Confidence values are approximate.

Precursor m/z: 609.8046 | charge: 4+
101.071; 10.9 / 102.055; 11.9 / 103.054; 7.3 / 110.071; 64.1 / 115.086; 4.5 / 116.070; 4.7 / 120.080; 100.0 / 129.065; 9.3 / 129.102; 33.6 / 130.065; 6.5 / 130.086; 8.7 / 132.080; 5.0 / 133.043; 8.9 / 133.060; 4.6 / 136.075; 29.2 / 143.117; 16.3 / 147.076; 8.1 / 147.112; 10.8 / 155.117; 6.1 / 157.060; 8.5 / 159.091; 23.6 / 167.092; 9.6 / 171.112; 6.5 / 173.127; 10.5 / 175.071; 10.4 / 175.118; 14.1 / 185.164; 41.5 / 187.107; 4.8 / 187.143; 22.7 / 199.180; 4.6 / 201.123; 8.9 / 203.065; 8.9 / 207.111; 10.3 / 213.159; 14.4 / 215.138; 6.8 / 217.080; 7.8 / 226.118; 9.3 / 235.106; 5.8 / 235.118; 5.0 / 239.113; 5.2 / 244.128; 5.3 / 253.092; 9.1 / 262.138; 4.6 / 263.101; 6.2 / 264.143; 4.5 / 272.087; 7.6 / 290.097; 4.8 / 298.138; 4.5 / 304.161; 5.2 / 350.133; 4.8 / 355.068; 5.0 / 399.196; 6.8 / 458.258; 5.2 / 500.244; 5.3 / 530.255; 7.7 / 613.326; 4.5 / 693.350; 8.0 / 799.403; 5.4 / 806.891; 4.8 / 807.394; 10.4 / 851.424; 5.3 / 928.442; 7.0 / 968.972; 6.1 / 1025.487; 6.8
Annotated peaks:
ion	m/z
y1+ +K	147.11
y2+ +D	262.14
y3+ +H	399.20
y4+ +T	500.24
y5+ +L	613.33
y6+ +W	799.40
y7+ +E	928.44
y11++	693.35
y17++	1025.49
b2+ +LV	213.16
b17++	968.97
y1-H2O+	129.10
y1-NH3+	130.09
y2-H2O+	244.13
a2+	185.16
int. SS-CO	147.08
int. SS-H2O	157.06
int. TV-CO	173.13
int. SS	175.07
int. VS	187.11
int. LT-CO	187.14
int. TV	201.12
int. SD	203.07
int. SF-CO	207.11
int. LT	215.14
int. DT	217.08
int. SF	235.11
int. TH	239.11
int. HD	253.09
int. FD	263.10
int. SSD-H2O	272.09
int. SSD	290.10
int. DSF	350.13
int. TDKI	458.26
int. EWLT	530.26
imm. E	102.06
imm. H	110.07
imm. F	120.08
imm. W	159.09
Assignment: LVSSDSFDTVTDKIEWLTHDK (confident)
Monoisotopic mass: 2435.1856 Da; Intensity explained: 72%; Bond coverage: 10 of 20; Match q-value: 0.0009; Protein: ATP-citrate synthase (Bm1778, A0A0J9Y927); Order taken from the database: L1-V2, D5-V10, T11-I14

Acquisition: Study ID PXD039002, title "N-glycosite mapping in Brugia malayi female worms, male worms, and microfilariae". The sample was sourced from Brugia malayi. Digestion of the proteins employed trypsin. These are HCD spectra acquired on Q Exactive.